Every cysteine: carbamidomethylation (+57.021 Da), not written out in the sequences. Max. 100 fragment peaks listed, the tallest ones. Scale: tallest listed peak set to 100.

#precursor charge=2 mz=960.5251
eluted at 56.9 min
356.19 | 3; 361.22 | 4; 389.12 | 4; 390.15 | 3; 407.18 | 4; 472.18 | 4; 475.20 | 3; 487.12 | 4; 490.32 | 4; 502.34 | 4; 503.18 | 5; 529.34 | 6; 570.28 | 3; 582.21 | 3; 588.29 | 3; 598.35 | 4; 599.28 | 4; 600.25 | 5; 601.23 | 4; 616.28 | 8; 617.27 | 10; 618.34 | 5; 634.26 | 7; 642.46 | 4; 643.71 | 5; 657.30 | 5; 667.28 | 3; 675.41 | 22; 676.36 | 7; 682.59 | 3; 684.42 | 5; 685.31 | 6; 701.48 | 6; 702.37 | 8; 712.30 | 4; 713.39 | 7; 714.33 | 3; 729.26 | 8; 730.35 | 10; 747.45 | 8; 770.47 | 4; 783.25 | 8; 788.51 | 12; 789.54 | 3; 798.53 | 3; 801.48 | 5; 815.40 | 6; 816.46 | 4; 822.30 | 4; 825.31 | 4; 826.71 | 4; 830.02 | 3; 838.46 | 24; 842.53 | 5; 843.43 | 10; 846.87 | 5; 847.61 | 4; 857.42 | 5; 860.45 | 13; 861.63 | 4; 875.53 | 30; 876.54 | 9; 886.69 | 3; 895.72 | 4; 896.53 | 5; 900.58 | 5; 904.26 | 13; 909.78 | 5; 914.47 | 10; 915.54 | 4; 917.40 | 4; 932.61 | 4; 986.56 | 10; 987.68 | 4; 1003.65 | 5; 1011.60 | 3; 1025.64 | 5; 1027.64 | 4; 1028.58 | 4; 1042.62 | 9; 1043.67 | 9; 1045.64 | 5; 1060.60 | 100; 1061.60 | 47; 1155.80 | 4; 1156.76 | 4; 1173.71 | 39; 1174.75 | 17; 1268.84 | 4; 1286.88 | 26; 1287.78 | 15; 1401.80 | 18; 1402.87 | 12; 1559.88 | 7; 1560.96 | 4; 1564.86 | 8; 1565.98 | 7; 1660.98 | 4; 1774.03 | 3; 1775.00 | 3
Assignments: y3 = 361.22 | y4 = 490.32 | y6 = 675.41 | y7 = 788.51 | y8 = 875.53 | y9 = 1003.65 | y10 = 1060.60 | y11 = 1173.71 | y12 = 1286.88 | y13 = 1401.80 | y13++ = 701.48 | y14 = 1564.86 | y14++ = 783.25 | y16++ = 904.26 | b3 = 356.19 | b5 = 634.26 | b6 = 747.45 | b7 = 860.45 | b8 = 917.40 | b9 = 1045.64 | b14 = 1559.88 | b15 = 1660.98 | b16 = 1774.03 | y7-H2O = 770.47 | y9-NH3 = 986.56 | y10-H2O = 1042.62 | y11-NH3 = 1156.76 | y12-H2O = 1268.84 | b5-H2O = 616.28 | b5-NH3 = 617.27 | b6-H2O = 729.26 | b6-NH3 = 730.35 | b7-H2O = 842.53 | b7-NH3 = 843.43 | y6 isotope = 676.36 | y7 isotope = 789.54 | b7 isotope = 861.63 | y8 isotope = 876.54 | y9-NH3 isotope = 987.68 | y10 isotope = 1061.60 | y11 isotope = 1174.75 | y12 isotope = 1287.78 | y13 isotope = 1402.87 | b14 isotope = 1560.96 | y14 isotope = 1565.98 | b16 isotope = 1775.00
Potential peptides:
1. LNQYDLLGQSIGKETIK | high
Elemental formula: C85H142N22O28
Calculated mass: 1919.0364 Da
Share of listed intensity explained: 69%
Bonds covered: 14 of 16
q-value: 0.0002
Observed mass: 1919.036 Da

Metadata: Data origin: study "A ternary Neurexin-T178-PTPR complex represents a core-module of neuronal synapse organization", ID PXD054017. Species in the dataset: Mus musculus and Rattus norvegicus. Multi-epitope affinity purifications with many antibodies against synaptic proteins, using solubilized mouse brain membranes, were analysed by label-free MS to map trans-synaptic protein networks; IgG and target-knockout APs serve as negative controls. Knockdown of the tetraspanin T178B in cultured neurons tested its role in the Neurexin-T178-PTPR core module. The sample: material: brain membrane fraction; treatment: affinity purification with anti-GBRA1; method: Orbitrap Elite, CID top10. The protease used was trypsin. MS2 resolution: low (0.5 m/z tolerance).